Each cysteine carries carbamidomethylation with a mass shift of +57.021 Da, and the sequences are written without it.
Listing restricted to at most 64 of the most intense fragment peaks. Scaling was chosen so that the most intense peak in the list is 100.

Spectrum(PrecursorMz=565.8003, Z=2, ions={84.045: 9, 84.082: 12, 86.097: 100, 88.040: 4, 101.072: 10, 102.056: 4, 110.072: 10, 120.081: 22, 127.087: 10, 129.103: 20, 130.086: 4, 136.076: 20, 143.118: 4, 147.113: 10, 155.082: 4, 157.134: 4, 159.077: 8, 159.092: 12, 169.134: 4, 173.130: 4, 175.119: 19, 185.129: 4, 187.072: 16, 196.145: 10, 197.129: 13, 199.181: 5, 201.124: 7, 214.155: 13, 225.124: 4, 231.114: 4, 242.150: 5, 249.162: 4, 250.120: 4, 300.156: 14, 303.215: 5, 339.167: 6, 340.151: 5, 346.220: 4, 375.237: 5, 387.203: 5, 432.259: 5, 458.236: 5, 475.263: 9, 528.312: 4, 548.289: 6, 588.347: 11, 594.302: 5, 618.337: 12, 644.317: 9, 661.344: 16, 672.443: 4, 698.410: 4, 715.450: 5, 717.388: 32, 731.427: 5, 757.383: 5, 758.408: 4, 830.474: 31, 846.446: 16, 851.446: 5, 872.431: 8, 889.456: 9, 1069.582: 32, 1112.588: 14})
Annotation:
- y1, 175.119
- y2, 346.220
- y3, 475.263
- y4, 661.344
- y6, 889.456
- b2, 242.150
- y3-NH3, 458.236
- y4-NH3, 644.317
- y6-NH3, 872.431
- b2-NH3, 225.124
- b3-H2O, 339.167
- b3-NH3, 340.151
- a1, 101.072
- a2, 214.155
- imm E-H2O, 84.045
- imm L/I, 86.097
- imm D, 88.040
- imm E, 102.056
- imm W, 159.092
Sequence: QLDLWEK(+43.01)R
Chance of being right: 85%
Calculated mass: 1129.5880 Da
Cleavages seen: 5 of 7
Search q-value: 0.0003
Measured neutral mass: 1129.586 Da
Order not shown by the fragments: Q1-L2, D3-L4

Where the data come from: organism=Enterobacter cloacae. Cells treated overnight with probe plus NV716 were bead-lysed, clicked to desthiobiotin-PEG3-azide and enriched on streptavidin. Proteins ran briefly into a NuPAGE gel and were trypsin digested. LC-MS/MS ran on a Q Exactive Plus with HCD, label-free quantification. Recorded for this sample: strain: ATCC 23355; material: cell lysate; extract: streptavidin enrichment of click-labelled proteins. The sample was digested using trypsin. Tandem mass spectra were obtained on Q Exactive Plus. The peak lists were processed by MaxQuant, which moves fragments of known charge to their 1+ m/z.